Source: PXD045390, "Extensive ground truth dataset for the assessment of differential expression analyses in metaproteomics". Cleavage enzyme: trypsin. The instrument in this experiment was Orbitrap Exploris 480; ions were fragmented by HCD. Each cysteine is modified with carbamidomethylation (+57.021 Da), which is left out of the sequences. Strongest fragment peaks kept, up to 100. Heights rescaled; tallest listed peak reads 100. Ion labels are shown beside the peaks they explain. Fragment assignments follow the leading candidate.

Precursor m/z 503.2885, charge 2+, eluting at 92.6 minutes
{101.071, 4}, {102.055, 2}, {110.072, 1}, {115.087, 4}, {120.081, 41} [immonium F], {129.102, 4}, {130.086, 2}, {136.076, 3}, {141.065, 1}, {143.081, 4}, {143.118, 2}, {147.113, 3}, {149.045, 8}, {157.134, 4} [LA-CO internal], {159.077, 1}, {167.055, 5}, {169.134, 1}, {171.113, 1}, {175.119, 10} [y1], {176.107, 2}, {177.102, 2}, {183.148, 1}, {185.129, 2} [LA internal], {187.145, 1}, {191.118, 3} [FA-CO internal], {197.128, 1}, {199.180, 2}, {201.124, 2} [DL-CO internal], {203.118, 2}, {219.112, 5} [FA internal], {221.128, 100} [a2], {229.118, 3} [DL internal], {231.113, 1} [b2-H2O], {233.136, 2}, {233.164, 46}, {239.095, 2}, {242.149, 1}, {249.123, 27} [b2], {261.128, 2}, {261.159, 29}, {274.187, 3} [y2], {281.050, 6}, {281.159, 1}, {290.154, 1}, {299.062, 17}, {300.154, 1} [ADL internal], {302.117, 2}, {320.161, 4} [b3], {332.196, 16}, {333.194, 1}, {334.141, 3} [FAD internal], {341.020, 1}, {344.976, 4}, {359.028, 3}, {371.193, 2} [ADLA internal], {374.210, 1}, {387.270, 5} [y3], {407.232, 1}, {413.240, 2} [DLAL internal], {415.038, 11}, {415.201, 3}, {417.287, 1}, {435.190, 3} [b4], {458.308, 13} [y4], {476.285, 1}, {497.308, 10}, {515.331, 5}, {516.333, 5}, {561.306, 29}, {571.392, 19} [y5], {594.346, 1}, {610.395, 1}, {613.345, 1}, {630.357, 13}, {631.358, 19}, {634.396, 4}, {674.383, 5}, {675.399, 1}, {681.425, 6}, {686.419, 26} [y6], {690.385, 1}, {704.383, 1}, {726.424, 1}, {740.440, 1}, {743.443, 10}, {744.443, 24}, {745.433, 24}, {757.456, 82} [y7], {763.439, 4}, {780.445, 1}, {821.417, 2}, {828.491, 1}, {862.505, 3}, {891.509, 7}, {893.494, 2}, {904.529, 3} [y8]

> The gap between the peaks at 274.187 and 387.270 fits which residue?
With a residue mass of 113.084, leucine or isoleucine (L/I) matches the gap of 113.083.

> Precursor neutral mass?
1004.562 Da, obtained as 2 × (m/z − 1.00728).

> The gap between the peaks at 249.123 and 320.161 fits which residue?
The interval measures 71.038 and matches alanine (A), residue mass 71.037.

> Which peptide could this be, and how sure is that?
TFADLALVR, 99%

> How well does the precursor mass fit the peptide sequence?
With a calculated m/z of 503.2900, the error comes to -3.0 ppm.

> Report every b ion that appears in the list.
b2, b3 and b4.

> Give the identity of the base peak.
What appears at m/z 221.128 is a2, namely the first 2 residues (TF), charge 1+, minus CO.

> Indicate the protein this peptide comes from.
MerR family transcriptional regulator (pRL100138, Q1M811, Rhizobium johnstonii), residues 187 to 195; number of other genes with the same peptide: 1.